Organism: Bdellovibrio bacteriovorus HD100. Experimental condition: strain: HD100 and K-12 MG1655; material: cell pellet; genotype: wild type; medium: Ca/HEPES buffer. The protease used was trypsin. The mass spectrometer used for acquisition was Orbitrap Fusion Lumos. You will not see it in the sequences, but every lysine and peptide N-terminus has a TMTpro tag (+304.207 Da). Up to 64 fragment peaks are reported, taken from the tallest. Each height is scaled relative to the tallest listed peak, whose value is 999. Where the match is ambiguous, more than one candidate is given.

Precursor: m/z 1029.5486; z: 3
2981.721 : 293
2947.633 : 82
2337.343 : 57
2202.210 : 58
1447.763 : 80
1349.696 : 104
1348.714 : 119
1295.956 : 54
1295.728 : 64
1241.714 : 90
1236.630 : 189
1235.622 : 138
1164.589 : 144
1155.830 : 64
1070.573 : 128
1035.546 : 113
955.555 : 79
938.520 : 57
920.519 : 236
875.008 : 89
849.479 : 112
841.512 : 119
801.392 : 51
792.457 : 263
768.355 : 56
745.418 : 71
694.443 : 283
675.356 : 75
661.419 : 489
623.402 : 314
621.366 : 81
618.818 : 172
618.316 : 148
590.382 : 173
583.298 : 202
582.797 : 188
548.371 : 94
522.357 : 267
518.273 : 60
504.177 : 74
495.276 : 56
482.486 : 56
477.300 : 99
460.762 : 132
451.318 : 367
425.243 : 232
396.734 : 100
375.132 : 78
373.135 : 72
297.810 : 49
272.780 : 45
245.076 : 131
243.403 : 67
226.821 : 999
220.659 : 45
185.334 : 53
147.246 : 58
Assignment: TALAMGADEAIVVNGEGLDNFATAK
Reliability: 99%
Modified residues: only the fixed ones | Elemental formula: C122[13C]14H222N30[15N]4O44S | Calculated mass: 3085.6251 Da | Precursor error: -0.4 ppm | Backbone bonds with an ion: 18 of 24 | Protein's organism: Bdellovibrio bacteriovorus | Observed mass: 3085.624 Da
Fragment ions: 451.318 [y1], 522.357 [y2], 623.402 [y3], 694.443 [y4], 841.512 [y5], 955.555 [y6], 1070.573 [y7], 477.300 [b2], 590.382 [b3], 661.419 [b4], 792.457 [b5], 849.479 [b6], 920.519 [b7], 1035.546 [b8], 1164.589 [b9], 1235.622 [b10], 1348.714 [b11], 1447.763 [b12], 938.520 [y6-NH3], 245.076 [internal-DE], 373.135 [internal-GADE], 375.132 [internal-MGAD], 1236.630 [b10 isotope]